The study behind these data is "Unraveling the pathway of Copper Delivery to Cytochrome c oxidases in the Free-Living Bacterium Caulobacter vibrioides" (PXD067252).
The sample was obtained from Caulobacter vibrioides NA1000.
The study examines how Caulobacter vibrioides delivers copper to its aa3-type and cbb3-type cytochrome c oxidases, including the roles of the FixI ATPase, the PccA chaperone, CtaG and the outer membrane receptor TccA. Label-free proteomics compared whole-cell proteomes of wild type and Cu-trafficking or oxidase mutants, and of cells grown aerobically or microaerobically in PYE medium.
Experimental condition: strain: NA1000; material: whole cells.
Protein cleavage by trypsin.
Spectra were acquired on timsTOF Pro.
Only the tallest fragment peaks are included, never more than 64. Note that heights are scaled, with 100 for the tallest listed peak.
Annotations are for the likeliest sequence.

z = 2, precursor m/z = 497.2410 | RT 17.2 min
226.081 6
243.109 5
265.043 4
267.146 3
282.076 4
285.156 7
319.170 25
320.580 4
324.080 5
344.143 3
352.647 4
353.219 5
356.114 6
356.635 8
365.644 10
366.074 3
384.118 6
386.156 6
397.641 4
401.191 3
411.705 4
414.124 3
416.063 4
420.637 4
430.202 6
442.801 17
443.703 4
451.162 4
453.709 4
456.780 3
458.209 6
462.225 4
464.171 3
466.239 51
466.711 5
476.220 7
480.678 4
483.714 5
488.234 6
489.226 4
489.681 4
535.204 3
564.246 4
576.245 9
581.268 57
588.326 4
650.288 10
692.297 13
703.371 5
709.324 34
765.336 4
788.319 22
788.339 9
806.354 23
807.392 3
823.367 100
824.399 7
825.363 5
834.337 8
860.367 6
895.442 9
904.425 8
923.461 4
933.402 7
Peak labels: {"y3 +GSR": 319.17, "y4 +F": 466.24, "y5 +D": 581.27, "y6 +Q": 709.32, "y7 +N": 823.37, "b3 +AVN": 285.16, "y5-NH3": 564.25, "y6-NH3": 692.30, "y8-H2O": 904.43, "b3-H2O": 267.15, "p-H2O²⁺": 488.23, "int(NQ)": 243.11}
Top candidate: AVNQDFGSR [99%]
Mods: none
Chemical formula: C41H64N14O15
Calculated mass: 992.4676 Da
Precursor mass error: -0.1 ppm
Precursor neutral mass: 992.467 Da